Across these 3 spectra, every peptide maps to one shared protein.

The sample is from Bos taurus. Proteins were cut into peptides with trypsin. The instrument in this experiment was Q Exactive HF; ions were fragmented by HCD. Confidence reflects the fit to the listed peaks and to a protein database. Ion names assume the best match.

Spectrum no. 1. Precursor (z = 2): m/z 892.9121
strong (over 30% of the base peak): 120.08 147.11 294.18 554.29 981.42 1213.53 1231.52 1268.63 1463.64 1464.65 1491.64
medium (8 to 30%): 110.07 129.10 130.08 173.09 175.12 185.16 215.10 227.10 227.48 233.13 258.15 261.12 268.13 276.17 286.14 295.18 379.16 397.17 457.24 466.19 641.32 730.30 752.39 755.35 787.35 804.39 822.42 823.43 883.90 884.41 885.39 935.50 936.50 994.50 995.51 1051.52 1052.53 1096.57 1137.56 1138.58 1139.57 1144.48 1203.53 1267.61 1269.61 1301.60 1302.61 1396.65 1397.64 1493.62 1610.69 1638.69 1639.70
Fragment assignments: b11 (1231.52), y2 (294.18), b13 (1491.64), y4 (554.29), y1 (147.11), imm F (120.08), b9 (981.42), b11-H2O (1213.53), a11 (1203.53), b14 isotope (1639.70), b10 (1144.48), y1-H2O (129.10), p-NH3++ (884.41), b14 (1638.69), a14 (1610.69), b5-H2O (466.19), y6 (804.39), y10 isotope (1302.61), y10 (1301.60), y1-NH3 (130.08), internal-PY-CO (233.13), internal-PY (261.12), p-H2O++ (883.90), internal-SPT (286.14), y6-NH3 (787.35), internal-PE (227.10), a3 (268.13), b4-H2O (379.16), y5 (641.32), y3 (457.24), y2-H2O (276.17), b4 (397.17)
Rank 1: (pyro)-QSPTSPERDYSPYFK
Probability correct: 0.99
Not ruled out: none in contention

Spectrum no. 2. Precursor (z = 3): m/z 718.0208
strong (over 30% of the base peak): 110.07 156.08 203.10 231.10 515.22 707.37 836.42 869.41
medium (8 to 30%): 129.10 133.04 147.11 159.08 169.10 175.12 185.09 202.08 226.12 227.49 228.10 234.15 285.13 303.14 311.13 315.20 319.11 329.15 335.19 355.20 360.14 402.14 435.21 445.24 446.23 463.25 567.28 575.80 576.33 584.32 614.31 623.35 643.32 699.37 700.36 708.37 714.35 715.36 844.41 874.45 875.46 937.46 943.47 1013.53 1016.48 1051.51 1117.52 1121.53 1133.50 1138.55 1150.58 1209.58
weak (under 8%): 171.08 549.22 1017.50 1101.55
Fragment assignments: a2 (203.10), b2 (231.10), y6 (707.37), y7 (836.42), b7 (844.41), y4 (463.25), y5 (576.33), b13-H2O++ (714.35), y1-H2O (129.10), y8 (937.46), y3 (335.19), b3 (360.14), b8 (943.47), y1 (147.11), y2 (234.15), y4-NH3 (446.23), y4-H2O (445.24), y10 (1138.55), b6 (715.36), y9 (1051.51), y11 (1209.58), y10-NH3 (1121.53), y18-NH3++ (1017.50), b10 (1101.55)
Rank 1: TEELNKEVASNTEMIQTSK
Probability correct: 0.99
Not ruled out: none in contention

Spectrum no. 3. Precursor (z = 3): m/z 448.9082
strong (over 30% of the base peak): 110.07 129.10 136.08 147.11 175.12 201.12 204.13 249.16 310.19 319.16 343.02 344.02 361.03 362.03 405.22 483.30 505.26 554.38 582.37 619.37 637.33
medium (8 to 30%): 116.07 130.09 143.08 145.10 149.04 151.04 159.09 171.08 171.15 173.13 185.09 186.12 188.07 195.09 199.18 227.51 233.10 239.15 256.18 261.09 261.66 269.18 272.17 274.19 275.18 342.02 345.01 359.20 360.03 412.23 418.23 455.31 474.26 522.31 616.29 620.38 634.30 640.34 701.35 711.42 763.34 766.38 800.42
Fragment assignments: b4 (483.30), y2 (204.13), y3 (319.16), y1-H2O (129.10), y1 (147.11), b5 (582.37), y5 (505.26), a5 (554.38), y6 (634.30), y7 (763.34), b2-NH3 (239.15), y1-NH3 (130.09), y2-H2O (186.12), y6-H2O (616.29), b6 (711.42), y4 (418.23), b2 (256.18), a4 (455.31)
Rank 1: VRINVEESVDGK
Probability correct: 0.99
Not ruled out: none in contention

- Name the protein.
  KRT15 protein (KRT15, Q17QL7).

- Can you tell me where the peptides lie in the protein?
  QSPTSPERDYSPYFK (142-156), TEELNKEVASNTEMIQTSK (299-317), VRINVEESVDGK (433-444).

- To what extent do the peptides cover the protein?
  covered=46; length=453 residues; coverage=10%